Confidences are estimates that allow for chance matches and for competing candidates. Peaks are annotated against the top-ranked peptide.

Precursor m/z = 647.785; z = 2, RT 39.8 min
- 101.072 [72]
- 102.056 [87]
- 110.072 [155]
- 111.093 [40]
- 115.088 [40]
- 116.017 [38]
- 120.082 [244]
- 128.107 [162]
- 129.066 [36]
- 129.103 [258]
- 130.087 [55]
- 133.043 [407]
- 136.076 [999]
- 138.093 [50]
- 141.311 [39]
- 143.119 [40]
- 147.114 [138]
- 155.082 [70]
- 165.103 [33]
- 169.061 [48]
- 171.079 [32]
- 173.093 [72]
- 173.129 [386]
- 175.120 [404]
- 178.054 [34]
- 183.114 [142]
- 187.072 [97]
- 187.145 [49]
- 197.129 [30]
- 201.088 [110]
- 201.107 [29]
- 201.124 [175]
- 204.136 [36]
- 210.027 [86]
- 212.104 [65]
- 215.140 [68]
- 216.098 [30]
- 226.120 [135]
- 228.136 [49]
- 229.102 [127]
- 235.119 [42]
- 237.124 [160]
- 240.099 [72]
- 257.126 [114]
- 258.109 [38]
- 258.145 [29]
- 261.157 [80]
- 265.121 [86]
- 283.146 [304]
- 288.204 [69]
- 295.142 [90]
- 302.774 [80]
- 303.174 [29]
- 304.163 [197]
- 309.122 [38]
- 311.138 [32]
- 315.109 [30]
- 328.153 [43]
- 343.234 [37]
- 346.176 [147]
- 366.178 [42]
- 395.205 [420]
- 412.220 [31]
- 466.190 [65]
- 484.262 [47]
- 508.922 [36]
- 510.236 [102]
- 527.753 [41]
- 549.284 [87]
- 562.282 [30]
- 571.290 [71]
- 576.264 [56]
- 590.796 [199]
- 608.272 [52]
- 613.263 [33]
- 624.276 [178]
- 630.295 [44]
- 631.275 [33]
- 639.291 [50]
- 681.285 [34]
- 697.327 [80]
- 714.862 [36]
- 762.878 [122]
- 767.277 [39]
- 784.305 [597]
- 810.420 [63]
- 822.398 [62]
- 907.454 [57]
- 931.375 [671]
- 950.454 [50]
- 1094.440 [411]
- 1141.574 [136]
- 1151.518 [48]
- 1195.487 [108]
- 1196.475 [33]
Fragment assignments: 175.120 [y1 +R] | 395.205 [y3 +GY] | 510.236 [y4 +D] | 624.276 [y5 +N] | 784.305 [y6 +C[+57.0215]] | 931.375 [y7 +F] | 466.190 [y7^2+] | 1094.440 [y8 +Y] | 1195.487 [y9 +T] | 201.124 [b2 +VT] | 767.277 [y6-NH3] | 183.114 [b2-H2O] | 346.176 [b3-H2O] | 173.129 [a2] | 237.124 [internal TY-CO] | 265.121 [internal TY] | 283.146 [internal YF-CO] | 311.138 [internal YF] | 120.082 [F immonium] | 133.043 [C(cam) immonium] | 136.076 [Y immonium]
Call: VTYFC[+57.0215]NDGYR
Probability correct: 99%
PTMs: carbamidomethylation on C5 | Calculated monoisotopic mass: 1293.5448 Da | Backbone bonds with an ion: 8 of 9

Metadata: Species in the dataset: Mus musculus and Rattus norvegicus. The peptides result from digestion with trypsin. The spectra were recorded with HCD fragmentation.